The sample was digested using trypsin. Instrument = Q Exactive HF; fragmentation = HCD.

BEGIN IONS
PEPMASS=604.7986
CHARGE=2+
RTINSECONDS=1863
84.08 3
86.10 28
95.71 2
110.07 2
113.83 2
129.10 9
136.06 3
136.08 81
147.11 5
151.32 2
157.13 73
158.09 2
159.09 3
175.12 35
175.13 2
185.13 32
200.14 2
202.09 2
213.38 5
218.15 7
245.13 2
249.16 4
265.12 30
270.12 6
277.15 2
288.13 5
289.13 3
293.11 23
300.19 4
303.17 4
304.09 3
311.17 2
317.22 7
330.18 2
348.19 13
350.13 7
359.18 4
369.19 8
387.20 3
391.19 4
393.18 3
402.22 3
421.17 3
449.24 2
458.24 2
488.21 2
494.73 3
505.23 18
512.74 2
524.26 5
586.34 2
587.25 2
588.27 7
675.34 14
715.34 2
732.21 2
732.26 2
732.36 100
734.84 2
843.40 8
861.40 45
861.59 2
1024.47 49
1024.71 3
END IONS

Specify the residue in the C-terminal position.
R, that is, arginine.

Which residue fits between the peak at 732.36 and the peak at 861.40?
The step is 129.04; glutamate (E) has residue mass 129.04 and matches it.

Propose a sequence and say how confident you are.
AIYEGTVNADR - 0.99

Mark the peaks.
y1 = 175.12 | y6 = 675.34 | y7 = 732.36 | y8 = 861.40 | y9 = 1024.47 | y9^2 = 512.74 | b2 = 185.13 | b3 = 348.19 | y1-NH3 = 158.09 | y7-NH3 = 715.34 | y8-H2O = 843.40 | b3-H2O = 330.18 | a2 = 157.13 | int(IY-CO) = 249.16 | int(YE-CO) = 265.12 | int(IY) = 277.15 | int(YE) = 293.11 | int(YEG) = 350.13 | Imm-L/I = 86.10 | Imm-Y = 136.08

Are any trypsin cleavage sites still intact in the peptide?
Missed sites: 0.

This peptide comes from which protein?
Platelet-activating factor acetylhydrolase, isoform II (SAMN05192545_3239, A0ABY0UW64, Maribacter dokdonensis), residues 324 to 334.

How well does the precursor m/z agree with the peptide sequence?
That is an error of -0.6 ppm, since the calculated m/z is 604.7989.